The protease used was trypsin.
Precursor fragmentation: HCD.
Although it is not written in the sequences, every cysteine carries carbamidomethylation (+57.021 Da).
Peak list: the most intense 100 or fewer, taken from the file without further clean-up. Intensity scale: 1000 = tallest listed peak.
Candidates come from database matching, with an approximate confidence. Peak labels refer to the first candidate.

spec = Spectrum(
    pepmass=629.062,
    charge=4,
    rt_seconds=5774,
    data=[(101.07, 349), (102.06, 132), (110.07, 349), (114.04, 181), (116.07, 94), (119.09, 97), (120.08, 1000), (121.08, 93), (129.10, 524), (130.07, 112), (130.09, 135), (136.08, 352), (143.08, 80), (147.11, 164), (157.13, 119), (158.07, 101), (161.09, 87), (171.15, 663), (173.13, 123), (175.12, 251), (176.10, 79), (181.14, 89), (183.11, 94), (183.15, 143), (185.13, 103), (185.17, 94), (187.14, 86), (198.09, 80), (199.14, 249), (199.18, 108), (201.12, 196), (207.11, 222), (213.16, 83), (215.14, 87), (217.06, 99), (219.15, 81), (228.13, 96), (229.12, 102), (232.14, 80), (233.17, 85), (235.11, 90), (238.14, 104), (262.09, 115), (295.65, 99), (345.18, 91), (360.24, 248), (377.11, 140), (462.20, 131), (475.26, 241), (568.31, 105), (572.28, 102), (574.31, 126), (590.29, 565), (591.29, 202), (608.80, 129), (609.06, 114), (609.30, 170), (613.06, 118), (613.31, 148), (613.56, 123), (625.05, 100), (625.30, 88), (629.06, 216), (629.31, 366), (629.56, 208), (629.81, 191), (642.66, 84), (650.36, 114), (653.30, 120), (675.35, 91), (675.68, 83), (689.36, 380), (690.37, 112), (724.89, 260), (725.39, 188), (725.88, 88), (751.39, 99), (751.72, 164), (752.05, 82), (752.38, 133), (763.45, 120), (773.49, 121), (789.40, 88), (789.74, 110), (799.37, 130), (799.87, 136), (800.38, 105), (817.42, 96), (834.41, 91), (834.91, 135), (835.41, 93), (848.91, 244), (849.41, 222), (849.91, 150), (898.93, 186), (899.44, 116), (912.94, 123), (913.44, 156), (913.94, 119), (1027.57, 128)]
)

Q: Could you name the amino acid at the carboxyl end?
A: Lysine [K].

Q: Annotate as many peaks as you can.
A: y1 (147.11), y3 (360.24), y4 (475.26), y4 2+ (238.14), y5 (590.29), y5 2+ (295.65), y6 (689.36), y6 2+ (345.18), y7 (817.42), y14 2+ (834.41), y15 2+ (898.93), y17 3+ (675.35), y19 3+ (751.39), y20 3+ (789.40), b2 (262.09), b3 (377.11), b13 2+ (799.37), b14 2+ (848.91), b15 2+ (912.94), y1-H2O (129.10), y1-NH3 (130.09), y5-H2O (572.28), b2-CH4SO (198.09), precursor-CH4SO 4+ (613.06), precursor 4+ (629.06), immonium Q (101.07), immonium E (102.06), immonium F (120.08), immonium F iso1 (121.08), y5 iso1 (591.29), precursor-CH4SO 4+ iso1 (613.31), precursor-CH4SO 4+ iso2 (613.56), precursor 4+ iso1 (629.31), precursor 4+ iso2 (629.56), precursor 4+ iso3 (629.81), y17 3+ iso1 (675.68), y6 iso1 (690.37), y19 3+ iso1 (751.72), y19 3+ iso2 (752.05), y20 3+ iso1 (789.74), b13 2+ iso1 (799.87), b13 2+ iso2 (800.38), y14 2+ iso1 (834.91), y14 2+ iso2 (835.41), b14 2+ iso1 (849.41), b14 2+ iso2 (849.91), y15 2+ iso1 (899.44), b15 2+ iso1 (913.44), b15 2+ iso2 (913.94)

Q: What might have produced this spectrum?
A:
- M(ox)NDIVKEFEDRGFVQVDDGRK - 0.99

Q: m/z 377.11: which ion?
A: Ion b3 is the peak at m/z 377.11: the first 3 residues (MND), charge 1+.

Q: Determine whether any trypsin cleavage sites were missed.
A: n = 3; after K6, R11 and R20.

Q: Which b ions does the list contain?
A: b2, b3, b13, b14 and b15.